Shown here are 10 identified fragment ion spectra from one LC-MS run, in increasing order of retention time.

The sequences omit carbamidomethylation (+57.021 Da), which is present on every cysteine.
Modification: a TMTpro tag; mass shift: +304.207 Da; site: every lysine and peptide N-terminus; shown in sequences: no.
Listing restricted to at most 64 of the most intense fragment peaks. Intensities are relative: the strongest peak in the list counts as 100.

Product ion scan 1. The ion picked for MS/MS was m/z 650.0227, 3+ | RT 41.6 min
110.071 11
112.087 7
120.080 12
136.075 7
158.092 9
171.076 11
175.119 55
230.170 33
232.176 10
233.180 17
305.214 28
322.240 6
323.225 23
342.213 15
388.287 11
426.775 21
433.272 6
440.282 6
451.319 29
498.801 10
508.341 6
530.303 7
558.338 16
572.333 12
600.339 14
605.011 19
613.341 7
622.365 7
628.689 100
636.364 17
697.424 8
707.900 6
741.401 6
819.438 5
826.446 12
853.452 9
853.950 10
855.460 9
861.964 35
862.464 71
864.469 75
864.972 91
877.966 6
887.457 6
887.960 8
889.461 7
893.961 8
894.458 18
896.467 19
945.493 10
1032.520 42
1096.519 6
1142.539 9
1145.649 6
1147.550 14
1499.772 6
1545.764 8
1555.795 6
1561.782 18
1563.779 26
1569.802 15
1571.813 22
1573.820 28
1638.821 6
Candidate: KDSGFQM[+15.9949]NQLR
Confidence: 90%
Fragment ions: 628.689 [prec-CH4SO³⁺], 175.119 [y1], 1032.520 [y9-CH4SO], 305.214 [cleaved tag], 426.775 [b2²⁺], 636.364 [b6²⁺], 1147.550 [y10-CH4SO], 120.080 [Imm-F], 572.333 [b5²⁺], 945.493 [y8-CH4SO], 498.801 [b4²⁺], 158.092 [y1-NH3], 613.341 [y5-CH4SO], 112.087 [Imm-R-NH3], 530.303 [y4], 1096.519 [y9], 741.401 [y6-CH4SO]

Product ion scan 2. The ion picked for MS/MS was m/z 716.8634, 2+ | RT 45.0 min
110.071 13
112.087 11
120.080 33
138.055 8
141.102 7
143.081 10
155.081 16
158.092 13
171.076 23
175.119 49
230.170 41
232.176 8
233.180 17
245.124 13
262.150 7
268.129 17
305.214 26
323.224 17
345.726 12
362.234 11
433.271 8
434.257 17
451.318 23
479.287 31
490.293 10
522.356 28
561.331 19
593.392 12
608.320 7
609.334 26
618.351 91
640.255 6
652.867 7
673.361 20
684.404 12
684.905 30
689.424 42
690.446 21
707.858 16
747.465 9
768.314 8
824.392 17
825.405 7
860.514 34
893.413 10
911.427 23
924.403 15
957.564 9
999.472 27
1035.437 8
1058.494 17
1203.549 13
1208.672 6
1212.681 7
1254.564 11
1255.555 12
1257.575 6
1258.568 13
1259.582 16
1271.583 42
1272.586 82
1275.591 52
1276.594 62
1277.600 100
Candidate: ESSSESFISR
Confidence: 99%
Fragment ions: 175.119 [y1], 120.080 [Imm-F], 999.472 [y9], 305.214 [cleaved tag], 609.334 [y5], 911.427 [b6], 824.392 [b5], 434.257 [b1], 1058.494 [b7], 707.858 [prec-H2O²⁺], 245.124 [y2-NH3], 158.092 [y1-NH3], 112.087 [Imm-R-NH3], 893.413 [b6-H2O], 262.150 [y2], 825.405 [y7], 608.320 [b3]

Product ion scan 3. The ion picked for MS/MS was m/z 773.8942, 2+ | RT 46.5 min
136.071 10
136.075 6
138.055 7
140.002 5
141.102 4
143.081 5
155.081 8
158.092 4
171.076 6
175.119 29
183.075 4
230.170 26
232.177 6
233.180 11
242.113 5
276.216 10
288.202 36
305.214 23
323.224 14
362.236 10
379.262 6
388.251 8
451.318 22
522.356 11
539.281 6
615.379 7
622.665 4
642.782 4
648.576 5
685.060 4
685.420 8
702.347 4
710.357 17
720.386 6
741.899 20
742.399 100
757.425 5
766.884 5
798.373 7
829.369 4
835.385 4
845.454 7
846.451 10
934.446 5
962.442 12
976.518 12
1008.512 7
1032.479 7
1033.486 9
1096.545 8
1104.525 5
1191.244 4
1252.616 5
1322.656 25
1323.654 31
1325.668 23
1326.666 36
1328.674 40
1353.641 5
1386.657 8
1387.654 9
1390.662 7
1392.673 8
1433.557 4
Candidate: M[+15.9949]SYCYAK
Confidence: 90%
Fragment ions: 305.214 [cleaved tag], 451.318 [y1], 741.899 [prec-CH4SO²⁺], 522.356 [y2], 1033.486 [b6-CH4SO M+1], 685.420 [y3], 1032.479 [b6-CH4SO], 845.454 [y4], 1008.512 [y5], 798.373 [b4-CH4SO], 136.075 [Imm-Y], 539.281 [b2], 702.347 [b3]

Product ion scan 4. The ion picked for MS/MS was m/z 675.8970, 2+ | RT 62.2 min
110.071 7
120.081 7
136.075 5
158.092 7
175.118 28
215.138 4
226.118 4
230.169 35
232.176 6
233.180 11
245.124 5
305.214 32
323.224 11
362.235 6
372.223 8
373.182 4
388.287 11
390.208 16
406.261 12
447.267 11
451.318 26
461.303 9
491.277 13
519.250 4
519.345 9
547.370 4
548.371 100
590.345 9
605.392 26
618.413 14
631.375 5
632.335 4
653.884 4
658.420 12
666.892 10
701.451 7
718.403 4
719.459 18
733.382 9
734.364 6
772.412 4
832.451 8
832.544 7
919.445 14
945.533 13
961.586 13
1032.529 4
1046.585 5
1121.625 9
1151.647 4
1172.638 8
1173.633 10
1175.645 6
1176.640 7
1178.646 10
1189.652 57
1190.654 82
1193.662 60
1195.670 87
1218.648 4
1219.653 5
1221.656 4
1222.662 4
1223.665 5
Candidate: TLVTLEQSR
Confidence: 99%
Fragment ions: 305.214 [cleaved tag], 175.118 [y1], 719.459 [b4], 390.208 [y3], 618.413 [b3], 961.586 [b6], 945.533 [y8], 406.261 [b1], 666.892 [prec-H2O²⁺], 733.382 [y6], 519.345 [b2], 832.451 [y7], 832.544 [b5], 158.092 [y1-NH3], 701.451 [b4-H2O], 245.124 [y2-NH3], 632.335 [y5], 373.182 [y3-NH3], 519.250 [y4]

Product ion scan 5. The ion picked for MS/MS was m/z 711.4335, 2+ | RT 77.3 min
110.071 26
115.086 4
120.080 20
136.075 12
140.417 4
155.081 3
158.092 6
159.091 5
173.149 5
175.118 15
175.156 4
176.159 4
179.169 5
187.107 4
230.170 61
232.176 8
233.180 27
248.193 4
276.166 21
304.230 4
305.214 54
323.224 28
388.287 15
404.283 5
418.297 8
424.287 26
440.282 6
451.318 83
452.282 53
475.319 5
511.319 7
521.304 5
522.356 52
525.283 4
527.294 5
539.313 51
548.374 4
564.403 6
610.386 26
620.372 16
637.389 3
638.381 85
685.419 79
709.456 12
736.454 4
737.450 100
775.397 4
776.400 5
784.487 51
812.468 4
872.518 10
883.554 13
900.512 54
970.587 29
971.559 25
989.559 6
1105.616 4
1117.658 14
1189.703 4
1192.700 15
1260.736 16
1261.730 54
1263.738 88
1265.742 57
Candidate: FSVVYAK
Confidence: 99%
Fragment ions: 737.450 [b4], 638.381 [b3], 451.318 [y1], 685.419 [y3], 900.512 [b5], 305.214 [cleaved tag], 452.282 [b1], 522.356 [y2], 784.487 [y4], 539.313 [b2], 970.587 [y6], 424.287 [a1], 610.386 [a3], 120.080 [Imm-F], 620.372 [b3-H2O], 883.554 [y5], 136.075 [Imm-Y], 709.456 [a4], 872.518 [a5], 511.319 [a2], 521.304 [b2-H2O], 187.107 [internal SV]

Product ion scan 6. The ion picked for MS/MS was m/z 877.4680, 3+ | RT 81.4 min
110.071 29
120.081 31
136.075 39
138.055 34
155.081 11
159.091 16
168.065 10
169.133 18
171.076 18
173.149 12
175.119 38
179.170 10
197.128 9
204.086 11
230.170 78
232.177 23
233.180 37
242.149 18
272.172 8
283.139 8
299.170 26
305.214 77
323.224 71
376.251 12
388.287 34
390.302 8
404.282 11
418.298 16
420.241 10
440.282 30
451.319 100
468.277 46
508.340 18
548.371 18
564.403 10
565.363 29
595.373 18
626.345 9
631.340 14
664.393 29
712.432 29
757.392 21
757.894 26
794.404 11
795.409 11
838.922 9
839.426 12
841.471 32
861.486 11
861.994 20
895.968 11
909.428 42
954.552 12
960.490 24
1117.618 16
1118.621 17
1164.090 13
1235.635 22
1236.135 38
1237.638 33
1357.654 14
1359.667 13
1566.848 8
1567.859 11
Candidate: YYYDGKDYIEFNK
Confidence: 99%
Fragment ions: 451.319 [y1], 305.214 [cleaved tag], 468.277 [b1], 909.428 [b4], 136.075 [Imm-Y], 841.471 [y4], 120.081 [Imm-F], 440.282 [a1], 712.432 [y3], 565.363 [y2], 757.894 [b7²⁺ M+1], 757.392 [b7²⁺], 861.994 [y9²⁺ M+1], 1118.621 [y6 M+1], 1117.618 [y6], 631.340 [b2], 954.552 [y5], 839.426 [b8²⁺ M+1], 861.486 [y9²⁺], 794.404 [b3], 838.922 [b8²⁺]

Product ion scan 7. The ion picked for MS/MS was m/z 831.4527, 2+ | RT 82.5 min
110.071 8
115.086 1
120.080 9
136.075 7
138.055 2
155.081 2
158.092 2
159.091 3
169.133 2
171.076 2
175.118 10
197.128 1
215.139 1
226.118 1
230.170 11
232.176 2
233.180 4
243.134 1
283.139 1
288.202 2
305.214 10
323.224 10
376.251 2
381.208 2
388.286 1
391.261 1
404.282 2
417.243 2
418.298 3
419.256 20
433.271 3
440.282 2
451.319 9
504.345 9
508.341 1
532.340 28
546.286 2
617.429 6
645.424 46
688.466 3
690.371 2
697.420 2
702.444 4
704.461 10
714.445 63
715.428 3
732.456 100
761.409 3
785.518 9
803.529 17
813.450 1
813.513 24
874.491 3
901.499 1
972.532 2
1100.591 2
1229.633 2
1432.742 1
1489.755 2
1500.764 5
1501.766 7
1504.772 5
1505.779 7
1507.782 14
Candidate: QEQALLEEIER
Confidence: 90%
Fragment ions: 305.214 [cleaved tag], 175.118 [y1], 874.491 [b5], 433.271 [b1], 761.409 [b4], 158.092 [y1-NH3], 1100.591 [y9], 417.243 [y3], 690.371 [b3], 1229.633 [y10], 546.286 [y4], 972.532 [y8], 901.499 [y7]

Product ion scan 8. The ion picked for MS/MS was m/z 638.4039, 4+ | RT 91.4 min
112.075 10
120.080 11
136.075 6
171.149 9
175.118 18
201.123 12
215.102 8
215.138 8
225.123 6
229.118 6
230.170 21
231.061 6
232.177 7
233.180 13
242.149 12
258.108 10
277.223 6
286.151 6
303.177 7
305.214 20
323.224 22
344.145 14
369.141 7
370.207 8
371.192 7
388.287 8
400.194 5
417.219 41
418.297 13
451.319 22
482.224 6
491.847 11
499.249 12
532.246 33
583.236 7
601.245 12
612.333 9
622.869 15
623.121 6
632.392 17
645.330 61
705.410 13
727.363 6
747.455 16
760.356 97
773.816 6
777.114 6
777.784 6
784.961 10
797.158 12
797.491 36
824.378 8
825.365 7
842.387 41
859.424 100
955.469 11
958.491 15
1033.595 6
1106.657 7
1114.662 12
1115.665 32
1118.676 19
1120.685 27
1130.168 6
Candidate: LVDKFLEDVKK
Confidence: 90%
Fragment ions: 451.319 [y1], 305.214 [cleaved tag], 632.392 [b3], 418.297 [b1], 491.847 [y3²⁺], 120.080 [Imm-F], 784.961 [b8²⁺]

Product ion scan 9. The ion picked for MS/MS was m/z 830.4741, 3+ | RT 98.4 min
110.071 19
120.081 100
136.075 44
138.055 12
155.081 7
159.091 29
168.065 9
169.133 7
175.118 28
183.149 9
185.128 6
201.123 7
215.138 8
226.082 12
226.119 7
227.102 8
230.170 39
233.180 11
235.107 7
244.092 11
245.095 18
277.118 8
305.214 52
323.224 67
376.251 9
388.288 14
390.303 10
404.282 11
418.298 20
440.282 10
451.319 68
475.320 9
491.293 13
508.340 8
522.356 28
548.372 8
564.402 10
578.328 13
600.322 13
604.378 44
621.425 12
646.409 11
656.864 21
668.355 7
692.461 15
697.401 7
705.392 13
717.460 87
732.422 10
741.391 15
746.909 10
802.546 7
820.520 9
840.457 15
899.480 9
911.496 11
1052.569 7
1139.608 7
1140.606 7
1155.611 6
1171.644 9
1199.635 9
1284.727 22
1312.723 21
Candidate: RVDFETFLPM[+15.9949]LQAVAK
Confidence: 98%
Fragment ions: 120.081 [Imm-F], 451.319 [y1], 305.214 [cleaved tag], 522.356 [y2], 1284.727 [a8], 656.864 [b8²⁺], 1312.723 [b8], 692.461 [y4], 600.322 [b7²⁺], 705.392 [b9²⁺], 621.425 [y3], 899.480 [b12²⁺], 1199.635 [b7], 820.520 [y5], 1171.644 [a7], 1052.569 [b6]

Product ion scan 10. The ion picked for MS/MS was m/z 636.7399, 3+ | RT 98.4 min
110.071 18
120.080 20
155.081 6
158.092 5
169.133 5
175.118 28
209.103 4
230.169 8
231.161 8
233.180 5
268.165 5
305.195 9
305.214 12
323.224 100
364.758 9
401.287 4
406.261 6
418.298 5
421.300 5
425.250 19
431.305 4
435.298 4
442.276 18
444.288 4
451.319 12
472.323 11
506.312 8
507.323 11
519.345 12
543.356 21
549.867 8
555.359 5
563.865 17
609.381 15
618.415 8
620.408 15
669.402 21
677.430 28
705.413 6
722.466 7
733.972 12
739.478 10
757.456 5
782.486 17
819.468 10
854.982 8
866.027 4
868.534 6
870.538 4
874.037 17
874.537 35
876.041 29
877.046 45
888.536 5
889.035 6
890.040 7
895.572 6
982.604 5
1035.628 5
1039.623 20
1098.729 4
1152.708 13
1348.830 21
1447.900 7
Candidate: RVPVLGSLLNLPGIR
Confidence: 99%
Fragment ions: 677.430 [b10²⁺], 175.118 [y1], 1348.830 [y13], 669.402 [y6], 543.356 [b2-NH3], 1039.623 [y10], 425.250 [y4-NH3], 442.276 [y4], 782.486 [y7], 563.865 [b8²⁺], 620.408 [b9²⁺], 1152.708 [y11], 305.214 [cleaved tag], 733.972 [b11²⁺], 507.323 [b7²⁺], 739.478 [b4-NH3], 231.161 [b1²⁺], 1447.900 [y14], 895.572 [y8], 555.359 [y5], 982.604 [y9], 158.092 [y1-NH3], 268.165 [internal LPG], 435.298 [b5²⁺]

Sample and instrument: The origin of the sample is Homo sapiens. The sample was digested using trypsin. The peptide ions were fragmented by HCD; the mass spectrometer was Orbitrap Exploris 480.